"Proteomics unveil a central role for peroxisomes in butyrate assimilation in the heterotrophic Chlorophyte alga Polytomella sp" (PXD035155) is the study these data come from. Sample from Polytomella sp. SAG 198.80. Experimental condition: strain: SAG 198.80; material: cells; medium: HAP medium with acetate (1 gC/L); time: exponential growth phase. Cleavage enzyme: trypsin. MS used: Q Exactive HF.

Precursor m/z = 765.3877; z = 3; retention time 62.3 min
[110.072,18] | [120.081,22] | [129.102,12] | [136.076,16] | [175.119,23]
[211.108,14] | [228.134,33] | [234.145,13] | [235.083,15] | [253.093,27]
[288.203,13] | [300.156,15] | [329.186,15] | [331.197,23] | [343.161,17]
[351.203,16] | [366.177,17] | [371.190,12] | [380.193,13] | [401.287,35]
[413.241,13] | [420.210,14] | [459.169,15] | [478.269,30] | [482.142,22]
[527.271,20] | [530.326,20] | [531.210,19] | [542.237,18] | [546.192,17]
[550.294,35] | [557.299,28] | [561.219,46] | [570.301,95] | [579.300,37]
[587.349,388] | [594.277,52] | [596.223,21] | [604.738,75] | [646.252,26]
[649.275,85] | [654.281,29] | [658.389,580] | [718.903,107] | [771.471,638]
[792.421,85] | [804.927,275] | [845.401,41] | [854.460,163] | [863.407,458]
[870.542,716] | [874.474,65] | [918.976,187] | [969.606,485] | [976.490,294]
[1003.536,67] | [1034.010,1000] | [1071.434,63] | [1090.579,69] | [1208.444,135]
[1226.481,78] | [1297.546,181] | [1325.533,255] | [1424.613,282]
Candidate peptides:
1. VQDDEVGDGTTSVVVLAGELLR + a sodium ion in place of a proton (+21.982 Da) (site open) (probable)
From protein: CCT-beta (PPAR00522_LOCUS9450, A0A7S0UYV1) | Measured neutral mass: 2293.141 Da
Fragment assignments: y(1) = 175.119; y(2) = 288.203; y(3) = 401.287; y(4) = 530.326; y(5) = 587.349; y(6) = 658.389; y(7) = 771.471; y(8) = 870.542; y(9) = 969.606; y(16) 2+ = 804.927; y(17) 2+ = 854.460; y(18) 2+ = 918.976; y(19) 2+ = 976.490; y(20) 2+ = 1034.010; b(2) = 228.134; b(3) = 343.161; b(12) = 1226.481; b(13) = 1325.533; b(14) = 1424.613; b(2)-NH3 = 211.108; b(12)-H2O = 1208.444; a(13) = 1297.546; GEL internal = 300.156; LAGE internal = 371.190; GELL internal = 413.241; DDEV internal = 459.169